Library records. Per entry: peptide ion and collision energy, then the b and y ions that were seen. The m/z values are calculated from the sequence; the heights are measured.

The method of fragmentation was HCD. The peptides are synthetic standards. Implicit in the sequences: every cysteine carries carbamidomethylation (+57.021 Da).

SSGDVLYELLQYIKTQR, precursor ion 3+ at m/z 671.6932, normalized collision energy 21
963.520  88 (y(16)(2+)) / 920.004  846 (y(15)(2+)) / 891.493  76 (y(14)(2+)) / 833.980  317 (y(13)(2+)) / 784.446  999 (y(12)(2+)) / 727.904  630 (y(11)(2+)) / 646.372  167 (y(10)(2+)) / 559.272  156 (b(6)) / 446.188  233 (b(5)) / 347.120  143 (b(4)) /
175.071  206 (b(2))

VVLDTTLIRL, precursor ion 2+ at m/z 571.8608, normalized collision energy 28
1043.646  59 (y(9)) / 944.578  999 (y(8)) / 855.519  5 (b(8)) / 831.493  438 (y(7)) / 742.435  8 (b(7)) / 716.466  263 (y(6)) / 629.350  9 (b(6)) / 615.419  143 (y(5)) / 528.303  22 (b(5)) / 522.327  16 (y(9)(2+)) /
514.371  88 (y(4)) / 506.314  20 (b(9)(2+)) / 472.792  44 (y(8)(2+)) / 427.255  56 (b(4)) / 401.287  89 (y(3)) / 358.737  14 (y(6)(2+)) / 312.228  88 (b(3)) / 308.213  3 (y(5)(2+)) / 288.203  91 (y(2)) / 199.144  918 (b(2)) /
132.102  18 (y(1))

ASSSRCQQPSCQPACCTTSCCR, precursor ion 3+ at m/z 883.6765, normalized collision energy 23
1400.517  89 (y(11)) / 1377.563  300 (b(12)) / 1272.459  930 (y(10)) / 1175.406  96 (y(9)) / 1104.369  276 (y(8)) / 1089.474  86 (b(10)) / 944.338  338 (y(7)) / 933.361  84 (b(16)(2+)) / 905.389  972 (b(8)) / 872.820  999 (y(14)(2+)) /
853.346  108 (b(15)(2+)) / 784.308  192 (y(6)) / 780.778  87 (y(12)(2+)) / 777.331  146 (b(7)) / 773.330  96 (b(14)(2+)) / 689.285  414 (b(12)(2+)) / 683.260  77 (y(5)) / 636.733  814 (y(10)(2+)) / 625.256  179 (b(11)(2+)) / 582.212  106 (y(4)) /
453.198  76 (b(8)(2+))

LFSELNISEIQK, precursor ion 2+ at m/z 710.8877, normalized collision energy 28
1307.684  100 (y(11)) / 1160.616  999 (y(10)) / 1073.584  182 (y(9)) / 944.541  376 (y(8)) / 831.457  697 (y(7)) / 817.445  86 (b(7)) / 717.414  257 (y(6)) / 704.361  103 (b(6)) / 654.346  98 (y(11)(2+)) / 604.330  668 (y(5)) /
590.318  81 (b(5)) / 517.298  161 (y(4)) / 477.234  226 (b(4)) / 388.255  165 (y(3)) / 348.192  163 (b(3)) / 275.171  143 (y(2)) / 261.160  711 (b(2)) / 147.113  178 (y(1))

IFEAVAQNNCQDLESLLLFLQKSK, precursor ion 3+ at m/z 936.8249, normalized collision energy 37
1533.889  116 (y(13)) / 1418.862  120 (y(12)) / 1305.778  112 (y(11)) / 1176.735  215 (y(10)) / 976.619  196 (y(8)) / 863.535  360 (y(7)) / 750.451  467 (y(6)) / 631.345  67 (b(6)) / 603.382  415 (y(5)) / 560.308  96 (b(5)) /
490.298  292 (y(4)) / 461.239  332 (b(4)) / 390.202  479 (b(3)) / 362.240  229 (y(3)) / 261.160  999 (b(2)) / 234.145  165 (y(2)) / 147.113  264 (y(1))

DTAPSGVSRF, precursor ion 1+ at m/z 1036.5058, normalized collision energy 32
921.479  999 (y(9)) / 871.427  75 (b(9)) / 820.431  46 (y(8)) / 749.394  79 (y(7)) / 628.294  67 (b(7)) / 565.309  37 (y(5)) / 529.225  39 (b(6)) / 409.219  30 (y(3))

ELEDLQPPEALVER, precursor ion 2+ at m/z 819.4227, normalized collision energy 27
1395.711  20 (y(12)) / 1266.669  36 (y(11)) / 1151.642  28 (y(10)) / 1038.558  144 (y(9)) / 910.499  999 (y(8)) / 825.399  6 (b(7)) / 813.446  44 (y(7)) / 728.346  88 (b(6)) / 716.394  8 (y(6)) / 600.288  79 (b(5)) /
587.351  23 (y(5)) / 516.314  7 (y(4)) / 487.203  83 (b(4)) / 455.753  64 (y(8)(2+)) / 407.227  5 (y(7)(2+)) / 403.230  13 (y(3)) / 372.177  21 (b(3)) / 304.162  17 (y(2)) / 243.134  31 (b(2)) / 175.119  9 (y(1))

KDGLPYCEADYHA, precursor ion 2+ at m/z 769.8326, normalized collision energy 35
1312.551  68 (b(11)) / 1295.536  39 (y(11)) / 1149.488  119 (b(10)) / 1125.431  402 (y(9)) / 1034.461  29 (b(9)) / 1028.378  72 (y(8)) / 865.315  103 (y(7)) / 705.284  85 (y(6)) / 674.351  43 (b(6)) / 576.241  133 (y(5)) /
563.219  83 (y(9)(2+)) / 511.287  29 (b(5)) / 505.204  166 (y(4)) / 414.235  262 (b(4)) / 390.177  427 (y(3)) / 244.129  675 (b(2)) / 227.114  999 (y(2))

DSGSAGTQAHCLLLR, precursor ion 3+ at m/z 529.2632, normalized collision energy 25
1010.556  10 (y(8)) / 882.498  32 (y(7)) / 811.461  38 (y(6)) / 735.878  19 (y(14)(2+)) / 692.362  999 (y(13)(2+)) / 674.402  36 (y(5)) / 663.851  326 (y(12)(2+)) / 620.335  599 (y(11)(2+)) / 584.816  655 (y(10)(2+)) / 556.306  87 (y(9)(2+)) /
514.371  5 (y(4)) / 505.782  43 (y(8)(2+)) / 441.753  9 (y(7)(2+)) / 418.157  20 (b(5)) / 406.234  10 (y(6)(2+)) / 401.287  7 (y(3)) / 347.120  52 (b(4)) / 288.203  5 (y(2)) / 260.088  26 (b(3)) / 203.066  173 (b(2)) /
175.119  19 (y(1))

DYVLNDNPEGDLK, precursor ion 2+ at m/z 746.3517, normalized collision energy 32
1213.606  108 (y(11)) / 1114.537  573 (y(10)) / 1001.453  519 (y(9)) / 887.411  211 (y(8)) / 772.384  226 (y(7)) / 658.341  423 (y(6)) / 561.288  27 (y(5)) / 557.772  13 (y(10)(2+)) / 491.250  23 (b(4)) / 432.245  126 (y(4)) /
378.166  362 (b(3)) / 375.224  23 (y(3)) / 279.098  999 (b(2)) / 260.197  98 (y(2)) / 147.113  48 (y(1))